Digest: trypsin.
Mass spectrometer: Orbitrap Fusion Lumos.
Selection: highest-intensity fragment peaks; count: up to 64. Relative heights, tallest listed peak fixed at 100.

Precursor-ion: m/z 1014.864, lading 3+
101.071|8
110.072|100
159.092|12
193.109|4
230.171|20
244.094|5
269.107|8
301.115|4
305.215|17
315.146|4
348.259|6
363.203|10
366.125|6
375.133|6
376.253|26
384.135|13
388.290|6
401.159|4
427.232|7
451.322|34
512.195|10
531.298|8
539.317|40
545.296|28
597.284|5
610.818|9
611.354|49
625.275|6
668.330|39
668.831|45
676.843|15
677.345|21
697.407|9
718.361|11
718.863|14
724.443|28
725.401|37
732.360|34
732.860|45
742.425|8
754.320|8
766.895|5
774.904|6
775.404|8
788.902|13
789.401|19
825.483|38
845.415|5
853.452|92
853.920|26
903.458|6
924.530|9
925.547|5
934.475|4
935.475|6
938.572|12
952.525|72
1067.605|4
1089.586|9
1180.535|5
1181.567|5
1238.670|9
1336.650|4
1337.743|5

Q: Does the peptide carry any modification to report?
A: Yes, as follows: a TMTpro tag on the N-terminus, carbamidomethylation on C19 and a TMTpro tag on K20.

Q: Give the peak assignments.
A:
- 110.07: Imm-H
- 853.45: b4
- 952.53: b5
- 611.35: y2
- 732.86: b9++ isotope
- 668.83: b8++ isotope
- 539.32: b2
- 668.33: b8++
- 825.48: y4
- 725.40: b3
- 732.36: b9++
- 451.32: y1
- 545.30: b6++
- 724.44: y3
- 376.25: b1
- 789.40: b10++ isotope
- 305.22: whole tag
- 788.90: b10++
- 384.14: int(HMD)
- 159.09: Imm-W
- 938.57: y5
- 512.20: int(HMDQ)
- 1089.59: b6
- 1238.67: y8
- 610.82: b7++
- 924.53: a5
- 697.41: a3
- 101.07: Imm-Q
- 269.11: int(HM)
- 375.13: int(MDQ)
- 348.26: a1
- 244.09: int(DQ)
- 1337.74: y9
- 301.12: int(GNE)
- 315.15: int(WQ)
- 1067.61: y6

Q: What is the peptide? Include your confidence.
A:
1. (+304.21)-AYWQVHMDQLEVGNELTLC(+57.02)K(+304.21)	99%

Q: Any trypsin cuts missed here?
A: No.